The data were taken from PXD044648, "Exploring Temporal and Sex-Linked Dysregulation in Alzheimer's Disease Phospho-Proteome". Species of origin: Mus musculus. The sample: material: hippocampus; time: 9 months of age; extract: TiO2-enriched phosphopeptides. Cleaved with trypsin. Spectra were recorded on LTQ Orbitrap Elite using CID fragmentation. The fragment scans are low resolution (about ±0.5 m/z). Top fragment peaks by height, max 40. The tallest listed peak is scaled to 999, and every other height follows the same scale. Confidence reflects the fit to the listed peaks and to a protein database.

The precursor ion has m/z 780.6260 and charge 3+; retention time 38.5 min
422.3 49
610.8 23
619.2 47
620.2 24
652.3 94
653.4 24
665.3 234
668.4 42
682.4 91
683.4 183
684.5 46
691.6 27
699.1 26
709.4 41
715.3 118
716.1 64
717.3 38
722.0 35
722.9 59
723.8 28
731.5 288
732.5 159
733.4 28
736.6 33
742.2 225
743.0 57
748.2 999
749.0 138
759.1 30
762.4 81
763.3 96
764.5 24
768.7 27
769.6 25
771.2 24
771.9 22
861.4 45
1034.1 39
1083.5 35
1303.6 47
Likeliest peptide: RRADS[Phospho]ES[Phospho]EEDEQESEEVR, strong, 85%
Mods: phosphorylation on S5 and phosphorylation on S7; Molecular formula: C83H136N28O47P2; Theoretical neutral mass: 2338.8588 Da; Share of listed intensity explained: 42%; Bonds covered: 3 of 17; From protein: Splicing factor C9orf78 homolog (Q3TQI7); Organism: Mus musculus; Neutral mass: 2338.856 Da; Stretches of unproven order: R1-E9, E11-E13, S14-R18
Labelled peaks:
- 748.2: p-H3PO4(3+)
- 731.5: y6-NH3
- 732.5: y6-NH3 13C
- 861.4: b13(2+)
- 668.4: b10(2+)
- 610.8: b9(2+)